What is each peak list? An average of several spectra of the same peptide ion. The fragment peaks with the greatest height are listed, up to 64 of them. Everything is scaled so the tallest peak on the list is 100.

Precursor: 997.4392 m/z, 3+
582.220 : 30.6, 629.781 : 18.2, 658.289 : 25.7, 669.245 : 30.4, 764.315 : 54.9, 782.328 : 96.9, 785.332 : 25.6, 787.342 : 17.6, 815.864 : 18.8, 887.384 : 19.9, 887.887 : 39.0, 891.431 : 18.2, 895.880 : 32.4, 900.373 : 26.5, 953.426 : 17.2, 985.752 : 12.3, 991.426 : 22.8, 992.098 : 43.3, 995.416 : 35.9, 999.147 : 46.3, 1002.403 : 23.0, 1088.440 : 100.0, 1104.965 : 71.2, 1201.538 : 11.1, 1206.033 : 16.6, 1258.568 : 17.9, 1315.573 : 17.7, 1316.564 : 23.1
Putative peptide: TFSDMSISGSGFGSGSGLGGLSTDMDSFASK
Posterior probability: 0.90
Molecular formula: C125H192N32O49S2 | Share of listed intensity explained: 73% | Cleavages seen: 10 of 30
Matched peaks:
| m/z | ion |
|---|---|
| 582.220 | b5 |
| 629.781 | y12^2+ |
| 658.289 | y13^2+ |
| 669.245 | b6 |
| 764.315 | b7-H2O |
| 782.328 | b7 |
| 785.332 | y7 |
| 887.384 | y19^2+ |
| 887.887 | y19^2+ isotope |
| 900.373 | y8 |
| 991.426 | parent-H2O^3+ |
| 995.416 | b10-H2O |
| 1088.440 | y10 |
| 1104.965 | y24^2+ |
| 1201.538 | y11 |
| 1258.568 | y12 |
| 1315.573 | y13 |
| 1316.564 | y13 isotope |

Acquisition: Species sampled: Zea mays. Fragmentation mode: CID.